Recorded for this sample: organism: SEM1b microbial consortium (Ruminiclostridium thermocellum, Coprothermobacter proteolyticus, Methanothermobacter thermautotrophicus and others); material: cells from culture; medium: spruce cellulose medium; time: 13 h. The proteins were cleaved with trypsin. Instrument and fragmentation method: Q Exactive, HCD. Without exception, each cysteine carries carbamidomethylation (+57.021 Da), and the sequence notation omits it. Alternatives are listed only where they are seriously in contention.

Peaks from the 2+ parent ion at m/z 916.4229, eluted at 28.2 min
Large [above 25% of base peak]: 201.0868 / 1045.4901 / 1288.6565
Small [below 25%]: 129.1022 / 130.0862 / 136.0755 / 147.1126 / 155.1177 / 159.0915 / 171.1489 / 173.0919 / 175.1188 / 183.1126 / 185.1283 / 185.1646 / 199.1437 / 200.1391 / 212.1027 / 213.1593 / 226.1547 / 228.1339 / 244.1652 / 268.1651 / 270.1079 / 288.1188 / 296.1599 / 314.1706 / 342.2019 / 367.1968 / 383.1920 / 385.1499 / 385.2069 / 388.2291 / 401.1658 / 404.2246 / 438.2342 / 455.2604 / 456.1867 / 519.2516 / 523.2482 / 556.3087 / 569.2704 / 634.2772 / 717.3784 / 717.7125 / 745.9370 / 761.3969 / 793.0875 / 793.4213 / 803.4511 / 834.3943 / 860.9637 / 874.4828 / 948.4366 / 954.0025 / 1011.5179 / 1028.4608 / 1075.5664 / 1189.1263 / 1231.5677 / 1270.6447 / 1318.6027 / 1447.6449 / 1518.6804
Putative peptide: Q[+0.9840]AIAESWPNSLDDSAAR
ID confidence: 99%
Mods: deamidation on Q1
Chemical formula: C77H118N22O30
Theoretical neutral mass: 1830.8384 Da
Precursor error: -3.9 ppm
Matched intensity: 46%
Bond coverage: 12 of 16
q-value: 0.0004
Source protein: Nucleoside-diphosphate-sugar epimerase (SAMN05660923_00475, A0A1H2SM35)
Observed mass: 1830.831 Da
Matched peaks: y1 175.12; y4 404.22; y5 519.25; y6 634.28; y8 834.39; y9 948.44; y10 1045.49; y10++ 523.25; y11 1231.57; y12 1318.60; y13 1447.64; y14 1518.68; b2 201.09; b3 314.17; b4 385.21; y10-NH3 1028.46; b3-H2O 296.16; b4-H2O 367.20; a2 173.09; int AI 185.13; int PN 212.10; int AES-H2O 270.11; int AES 288.12; W immonium 159.09